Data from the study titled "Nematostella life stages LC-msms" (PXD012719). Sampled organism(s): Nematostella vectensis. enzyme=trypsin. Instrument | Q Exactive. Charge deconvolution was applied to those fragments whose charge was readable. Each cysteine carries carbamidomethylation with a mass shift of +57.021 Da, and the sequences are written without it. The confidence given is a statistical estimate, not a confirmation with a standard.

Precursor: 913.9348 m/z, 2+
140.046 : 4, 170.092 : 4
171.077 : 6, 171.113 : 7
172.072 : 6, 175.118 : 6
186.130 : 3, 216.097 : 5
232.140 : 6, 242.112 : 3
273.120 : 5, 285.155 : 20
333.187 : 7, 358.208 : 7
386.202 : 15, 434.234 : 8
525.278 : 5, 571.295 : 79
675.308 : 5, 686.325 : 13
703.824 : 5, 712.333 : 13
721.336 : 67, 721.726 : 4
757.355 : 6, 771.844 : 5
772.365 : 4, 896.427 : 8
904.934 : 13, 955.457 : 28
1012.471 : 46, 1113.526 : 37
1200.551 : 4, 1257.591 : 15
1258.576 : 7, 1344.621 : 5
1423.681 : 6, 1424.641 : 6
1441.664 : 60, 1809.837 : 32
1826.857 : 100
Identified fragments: 175.118 y1, 232.140 y2, 333.187 y3, 434.234 y4, 571.295 y5, 686.325 y6, 757.355 y7, 955.457 y9, 1012.471 y10, 1113.526 y11, 1200.551 y12, 1344.621 y14, 1441.664 y15, 721.336 y15++, 171.113 b2, 285.155 b3, 386.202 b4, 1424.641 y15-NH3, 712.333 y15-H2O++, 358.208 a4, 904.934 precursor-H2O++, 1826.857 precursor, 172.072 internal GN, 216.097 internal NT, 242.112 internal PSG, 273.120 internal GNT
Hits:
1. LGNTPSGSTGPTADHTTGR (0.99)
Calculated mass: 1825.8555 Da; Matched intensity: 84%; Backbone bonds with an ion: 15 of 18; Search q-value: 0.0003; Protein's organism: Nematostella vectensis; Measured neutral mass: 1825.855 Da